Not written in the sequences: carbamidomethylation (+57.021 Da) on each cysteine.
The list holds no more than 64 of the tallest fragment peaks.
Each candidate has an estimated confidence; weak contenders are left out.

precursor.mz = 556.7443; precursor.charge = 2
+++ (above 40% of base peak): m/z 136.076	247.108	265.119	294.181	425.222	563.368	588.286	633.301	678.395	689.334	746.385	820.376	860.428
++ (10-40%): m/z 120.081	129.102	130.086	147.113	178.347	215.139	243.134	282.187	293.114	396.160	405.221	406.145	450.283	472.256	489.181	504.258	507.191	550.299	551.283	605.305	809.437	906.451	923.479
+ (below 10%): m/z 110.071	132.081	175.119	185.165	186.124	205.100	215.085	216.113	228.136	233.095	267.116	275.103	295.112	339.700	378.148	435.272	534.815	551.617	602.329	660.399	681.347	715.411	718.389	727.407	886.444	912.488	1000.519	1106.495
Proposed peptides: {"EYMTYMFK": "99%"}
Modified residues: none
Formula: C52H73N9O14S2
Matched intensity: 39%
Specificity: one end was not made by the enzyme
Peak identities:
y1+: 147.113
y2+: 294.181
y3+: 425.222
y4+: 588.286
y5+: 689.334
y6+: 820.376
b2+: 293.114
y1-H2O+: 129.102
y1-NH3+: 130.086
b2-H2O+: 275.103
b3-H2O+: 406.145
b4-H2O+: 507.191
a2+: 265.119
a3+: 396.160
immonium F: 120.081
immonium Y: 136.076

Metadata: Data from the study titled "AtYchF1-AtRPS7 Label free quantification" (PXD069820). Species: Arabidopsis thaliana. Label-free proteomics of Arabidopsis seedlings overexpressing AtYchF1 or AtRPS7 in their respective knockdown mutant backgrounds. Lines expressing interaction-deficient mutant forms are included to assess the functional significance of the YchF1–RPS7 interaction, with Columbia wild type as a control. Experimental condition: material: whole seedlings; time: 11 days old. enzyme=trypsin. Recorded with HCD fragmentation (instrument: Orbitrap Fusion Lumos).